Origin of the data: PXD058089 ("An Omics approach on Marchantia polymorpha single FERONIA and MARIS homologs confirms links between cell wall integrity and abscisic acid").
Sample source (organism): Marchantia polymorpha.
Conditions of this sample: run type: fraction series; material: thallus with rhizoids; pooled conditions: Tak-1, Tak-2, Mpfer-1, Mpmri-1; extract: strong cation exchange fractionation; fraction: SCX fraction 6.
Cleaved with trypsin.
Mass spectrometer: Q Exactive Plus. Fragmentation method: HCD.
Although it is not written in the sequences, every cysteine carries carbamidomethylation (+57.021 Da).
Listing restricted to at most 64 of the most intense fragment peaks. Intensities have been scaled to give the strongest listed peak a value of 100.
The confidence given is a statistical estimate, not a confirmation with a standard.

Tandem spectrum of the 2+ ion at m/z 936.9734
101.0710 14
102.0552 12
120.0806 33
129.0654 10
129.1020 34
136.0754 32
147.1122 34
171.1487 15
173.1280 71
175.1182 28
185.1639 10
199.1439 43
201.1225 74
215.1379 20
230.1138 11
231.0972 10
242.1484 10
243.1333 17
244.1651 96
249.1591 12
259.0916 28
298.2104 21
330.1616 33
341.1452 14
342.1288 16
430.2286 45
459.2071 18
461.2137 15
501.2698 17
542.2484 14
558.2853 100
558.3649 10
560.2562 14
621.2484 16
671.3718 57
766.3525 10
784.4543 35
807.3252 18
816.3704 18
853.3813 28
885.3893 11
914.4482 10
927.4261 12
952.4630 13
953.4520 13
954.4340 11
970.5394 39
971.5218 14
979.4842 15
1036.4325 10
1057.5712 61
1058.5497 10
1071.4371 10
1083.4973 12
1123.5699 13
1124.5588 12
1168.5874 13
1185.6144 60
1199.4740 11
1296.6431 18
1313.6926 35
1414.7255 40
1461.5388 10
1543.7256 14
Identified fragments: 147.1122 = y1, 244.1651 = y2, 430.2286 = y4, 501.2698 = y5, 558.2853 = y6, 671.3718 = y7, 784.4543 = y8, 970.5394 = y9, 1057.5712 = y10, 1185.6144 = y11, 1313.6926 = y12, 1414.7255 = y13, 201.1225 = b2, 330.1616 = b3, 459.2071 = b4, 560.2562 = b5, 816.3704 = b7, 129.1020 = y1-H2O, 1168.5874 = y11-NH3, 1296.6431 = y12-NH3, 542.2484 = b5-H2O, 885.3893 = b8-H2O, 173.1280 = a2, 129.0654 = int. GA, 215.1379 = int. LE-CO, 230.1138 = int. TQ, 231.0972 = int. ET, 242.1484 = int. LGA, 243.1333 = int. LE, 259.0916 = int. EE, 101.0710 = imm(Q), 102.0552 = imm(E)
First choice: SLEETQQSWLLGAGEPK
Reliability: 99%
Modified residues: none | Precursor mass error: +3.1 ppm | Explained intensity: 68% | Source protein: Endoglucanase (AXG93_3911s1370, A0A176W4R4) | Location: 34-50 | Taxon: Marchantia polymorpha | Neutral mass: 1871.932 Da | Residues whose order the peaks leave open: S1-L2, G14-E15